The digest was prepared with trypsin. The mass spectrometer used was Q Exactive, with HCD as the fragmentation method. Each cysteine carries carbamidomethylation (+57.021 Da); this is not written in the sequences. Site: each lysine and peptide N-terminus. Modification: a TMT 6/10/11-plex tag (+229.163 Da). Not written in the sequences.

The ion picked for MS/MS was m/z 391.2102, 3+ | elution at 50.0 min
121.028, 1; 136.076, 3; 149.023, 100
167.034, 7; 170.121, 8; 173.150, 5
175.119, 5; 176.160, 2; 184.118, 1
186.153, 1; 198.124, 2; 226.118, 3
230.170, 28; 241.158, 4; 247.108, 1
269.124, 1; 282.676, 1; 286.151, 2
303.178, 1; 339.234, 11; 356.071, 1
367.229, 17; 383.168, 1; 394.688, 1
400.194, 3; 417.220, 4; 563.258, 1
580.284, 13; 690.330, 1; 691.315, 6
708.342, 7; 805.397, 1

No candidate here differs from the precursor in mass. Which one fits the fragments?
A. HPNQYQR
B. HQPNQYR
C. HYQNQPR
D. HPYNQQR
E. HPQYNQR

HPQYNQR, labeled E. Matching the b and y ions to the spectrum gives 6 for A, 5 for B, 4 for C, 6 for D and 8 for E.

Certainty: secure
Fragment annotation:
230.170: cleaved tag
367.229: b1
580.284: y4
339.234: a1
708.342: y5
691.315: y5-NH3
175.119: y1
417.220: y3
136.076: imm(Y)
400.194: y3-NH3
286.151: y2-NH3
303.178: y2
394.688: y6-NH3++
184.118: b1++
805.397: y6
563.258: y4-NH3